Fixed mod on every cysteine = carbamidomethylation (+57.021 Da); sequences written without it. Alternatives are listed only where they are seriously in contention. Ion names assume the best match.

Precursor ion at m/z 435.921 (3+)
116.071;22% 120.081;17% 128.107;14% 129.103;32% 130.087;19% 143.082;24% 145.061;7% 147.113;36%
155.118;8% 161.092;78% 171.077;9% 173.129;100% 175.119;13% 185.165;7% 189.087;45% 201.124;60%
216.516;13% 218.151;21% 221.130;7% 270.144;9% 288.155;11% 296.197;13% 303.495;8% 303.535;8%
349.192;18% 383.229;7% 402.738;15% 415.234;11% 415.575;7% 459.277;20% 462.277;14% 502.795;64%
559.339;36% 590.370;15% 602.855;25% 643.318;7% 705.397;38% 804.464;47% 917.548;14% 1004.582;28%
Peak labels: 147.113 is y1 +K; 218.151 is y2 +A; 349.192 is y3 +M; 462.277 is y4 +I; 590.370 is y5 +K; 705.397 is y6 +D; 804.464 is y7 +V; 402.738 is y7++; 917.548 is y8 +L; 459.277 is y8++; 1004.582 is y9 +S; 502.795 is y9++; 559.339 is y10++ +L; 602.855 is y11++ +S; 189.087 is b2 +TS; 129.103 is y1-H2O; 130.087 is y1-NH3; 201.124 is y2-NH3; 171.077 is b2-H2O; 161.092 is a2; 270.144 is int. SLS-H2O; 288.155 is int. SLS
Best candidate: TSLSLVDKIMAK
Est. probability: 99%
Other contenders: none
Mods: none | Molecular formula: C57H104N14O18S | Calculated monoisotopic mass: 1304.7374 Da | Share of listed intensity explained: 69% | Stretches of unproven order: none

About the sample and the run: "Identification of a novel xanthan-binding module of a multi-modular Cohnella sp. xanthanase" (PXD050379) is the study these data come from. The analysed material came from Cohnella sp. The sample: strain: 56 VKM B-36720; genome: JAZDQE000000000; material: culture supernatant (secretome); extract: in-gel tryptic digest. Protein digestion was performed with trypsin. Fragmentation: HCD; instrument: Q Exactive HF.